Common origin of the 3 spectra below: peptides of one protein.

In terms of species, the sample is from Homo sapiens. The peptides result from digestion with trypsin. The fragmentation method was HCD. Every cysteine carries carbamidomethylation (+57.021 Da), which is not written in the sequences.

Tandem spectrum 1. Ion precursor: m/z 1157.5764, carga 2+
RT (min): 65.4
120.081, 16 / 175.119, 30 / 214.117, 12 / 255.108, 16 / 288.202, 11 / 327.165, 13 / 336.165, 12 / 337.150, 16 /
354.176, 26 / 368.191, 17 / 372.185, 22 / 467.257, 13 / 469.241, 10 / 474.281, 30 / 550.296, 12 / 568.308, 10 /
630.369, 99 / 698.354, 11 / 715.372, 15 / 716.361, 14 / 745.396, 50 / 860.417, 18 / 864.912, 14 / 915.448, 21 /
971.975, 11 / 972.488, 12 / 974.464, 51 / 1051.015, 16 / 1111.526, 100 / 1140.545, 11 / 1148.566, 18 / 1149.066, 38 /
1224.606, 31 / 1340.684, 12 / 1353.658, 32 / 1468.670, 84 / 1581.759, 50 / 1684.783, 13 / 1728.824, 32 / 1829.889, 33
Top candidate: VNGTITFIDEIHNDDGVWLR
Chance of being right: 99%
Interpreted peaks: {"120.081": "immonium F", "175.119": "y1+", "214.117": "b2+", "288.202": "y2+", "354.176": "b4-H2O+", "372.185": "b4+", "467.257": "b5-H2O+", "474.281": "y3+", "568.308": "b6-H2O+", "630.369": "y5+", "715.372": "b7-H2O+", "716.361": "b7-NH3+", "745.396": "y6+", "860.417": "y7+", "864.912": "y14++", "915.448": "y15++", "971.975": "y16++", "974.464": "y8+", "1051.015": "y18++", "1111.526": "y9+", "1148.566": "parent-H2O++", "1149.066": "parent-NH3++", "1224.606": "y10+", "1340.684": "b12+", "1353.658": "y11+", "1468.670": "y12+", "1581.759": "y13+", "1684.783": "b15+", "1728.824": "y14+", "1829.889": "y15+"}

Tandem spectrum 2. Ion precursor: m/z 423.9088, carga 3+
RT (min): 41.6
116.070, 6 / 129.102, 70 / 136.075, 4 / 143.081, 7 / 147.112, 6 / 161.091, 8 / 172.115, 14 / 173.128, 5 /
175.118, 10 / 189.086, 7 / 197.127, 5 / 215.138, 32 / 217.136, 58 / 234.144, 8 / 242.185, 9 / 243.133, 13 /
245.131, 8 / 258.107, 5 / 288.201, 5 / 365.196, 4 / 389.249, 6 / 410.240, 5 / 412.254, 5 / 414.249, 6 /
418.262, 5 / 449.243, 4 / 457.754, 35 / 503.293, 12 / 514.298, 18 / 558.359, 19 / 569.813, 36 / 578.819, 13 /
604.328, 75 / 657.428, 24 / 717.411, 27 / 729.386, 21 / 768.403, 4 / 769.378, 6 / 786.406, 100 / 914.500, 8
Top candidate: IELKGPENTLR
Chance of being right: 99%
Interpreted peaks: {"175.118": "y1+", "215.138": "a2+", "234.144": "b4-NH3++", "242.185": "int LK", "243.133": "b2+", "288.201": "y2+", "365.196": "y6++", "389.249": "y3+", "449.243": "y8-NH3++", "457.754": "y8++", "503.293": "y4+", "514.298": "y9++", "569.813": "y10-H2O++", "578.819": "y10++", "729.386": "y6+", "768.403": "y7-H2O+", "769.378": "y7-NH3+", "786.406": "y7+", "914.500": "y8+"}

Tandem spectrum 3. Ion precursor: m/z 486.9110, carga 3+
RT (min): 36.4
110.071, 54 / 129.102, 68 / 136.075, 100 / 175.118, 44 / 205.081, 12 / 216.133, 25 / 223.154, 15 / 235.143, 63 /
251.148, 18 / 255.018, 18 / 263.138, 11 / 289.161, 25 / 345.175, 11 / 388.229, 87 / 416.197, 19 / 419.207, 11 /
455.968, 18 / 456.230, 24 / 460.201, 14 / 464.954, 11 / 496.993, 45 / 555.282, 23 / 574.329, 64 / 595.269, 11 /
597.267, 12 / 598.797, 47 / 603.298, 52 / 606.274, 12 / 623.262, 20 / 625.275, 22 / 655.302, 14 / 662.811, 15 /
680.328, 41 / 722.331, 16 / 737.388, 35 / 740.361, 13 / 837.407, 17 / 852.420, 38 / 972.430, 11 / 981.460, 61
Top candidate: VYSKEDYSVVNR
Chance of being right: 99%
Interpreted peaks: {"136.075": "immonium Y", "175.118": "y1+", "216.133": "int SK", "235.143": "a2+", "263.138": "b2+", "289.161": "y2+", "345.175": "int SKE", "388.229": "y3+", "460.201": "int SKED", "555.282": "y9++", "574.329": "y5+", "598.797": "y10++", "680.328": "y11++", "722.331": "b6+", "737.388": "y6+", "852.420": "y7+", "972.430": "b8+", "981.460": "y8+"}
Probable second peptide in the scan: HLEMNPHFGSHR, charge 3, m/z 487.90; its peaks: b2+ 251.148, y4+ 456.230, y5+ 603.298, b5+ 625.275, y6+ 740.361, y7+ 837.407

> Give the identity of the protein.
E3 ubiquitin-protein ligase MYCBP2 (MYCBP2, O75592).